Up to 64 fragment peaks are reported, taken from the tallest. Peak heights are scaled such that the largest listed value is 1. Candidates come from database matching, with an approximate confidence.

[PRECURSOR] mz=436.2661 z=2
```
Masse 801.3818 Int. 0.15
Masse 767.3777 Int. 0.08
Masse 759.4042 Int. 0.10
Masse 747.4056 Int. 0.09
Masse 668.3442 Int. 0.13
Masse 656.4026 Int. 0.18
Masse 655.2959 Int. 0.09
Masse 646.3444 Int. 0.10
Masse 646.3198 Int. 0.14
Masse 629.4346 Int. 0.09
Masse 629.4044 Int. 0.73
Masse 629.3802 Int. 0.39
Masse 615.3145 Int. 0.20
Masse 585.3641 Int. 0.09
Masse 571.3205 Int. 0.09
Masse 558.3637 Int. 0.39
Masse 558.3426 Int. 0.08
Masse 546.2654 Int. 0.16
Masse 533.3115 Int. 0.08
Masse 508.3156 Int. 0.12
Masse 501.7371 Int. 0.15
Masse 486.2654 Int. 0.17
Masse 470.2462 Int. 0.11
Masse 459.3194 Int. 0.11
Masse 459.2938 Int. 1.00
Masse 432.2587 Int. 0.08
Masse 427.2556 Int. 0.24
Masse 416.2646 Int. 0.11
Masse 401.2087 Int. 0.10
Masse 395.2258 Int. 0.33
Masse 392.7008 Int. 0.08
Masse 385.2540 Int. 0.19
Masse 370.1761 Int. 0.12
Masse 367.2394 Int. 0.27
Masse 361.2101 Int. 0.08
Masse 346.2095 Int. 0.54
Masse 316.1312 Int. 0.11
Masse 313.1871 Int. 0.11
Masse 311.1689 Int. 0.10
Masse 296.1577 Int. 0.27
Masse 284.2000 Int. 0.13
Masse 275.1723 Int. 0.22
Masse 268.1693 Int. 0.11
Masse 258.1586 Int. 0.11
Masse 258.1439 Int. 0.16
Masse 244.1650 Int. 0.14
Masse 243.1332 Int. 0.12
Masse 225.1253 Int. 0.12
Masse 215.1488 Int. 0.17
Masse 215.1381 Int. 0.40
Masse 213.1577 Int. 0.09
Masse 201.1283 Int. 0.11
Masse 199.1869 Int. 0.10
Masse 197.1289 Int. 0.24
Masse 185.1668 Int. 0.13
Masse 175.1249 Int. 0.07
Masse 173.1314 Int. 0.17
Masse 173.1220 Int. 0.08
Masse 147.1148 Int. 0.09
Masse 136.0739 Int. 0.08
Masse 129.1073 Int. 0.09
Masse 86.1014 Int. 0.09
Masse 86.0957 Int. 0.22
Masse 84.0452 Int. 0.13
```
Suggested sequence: ELAVLAQK
Certainty: very high, 99%
Modified residues: none
Molecular formula: C39H70N10O12
Precursor error: +0.2 ppm
Cleavages seen: 6 of 7
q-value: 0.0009
Protein: Arsenite methyltransferase (AS3MT, Q9HBK9)
Position in protein: 215-222
Observed mass: 870.518 Da
Ion assignments:
147.1148 → y1
275.1723 → y2
346.2095 → y3
459.2938 → y4
558.3637 → y5
629.4044 → y6
243.1332 → b2
258.1439 → y2-NH3
225.1253 → b2-H2O
296.1577 → b3-H2O
395.2258 → b4-H2O
508.3156 → b5-H2O
215.1381 → a2
284.2000 → int(LAV)
313.1871 → int(LAQ)
84.0452 → Imm-E-H2O
86.0957 → Imm-L/I

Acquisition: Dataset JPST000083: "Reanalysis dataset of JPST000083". Source species: Homo sapiens. Deep proteome profiling of a human induced pluripotent stem cell line by single-shot LC-MS/MS on a two-meter monolithic silica C18 capillary column without prefractionation. there are no experimental groups. Sample conditions: strain: 414C2 induced pluripotent stem cell line; material: cells. Digestion of the proteins employed trypsin. Note that the instrument was TripleTOF 5600.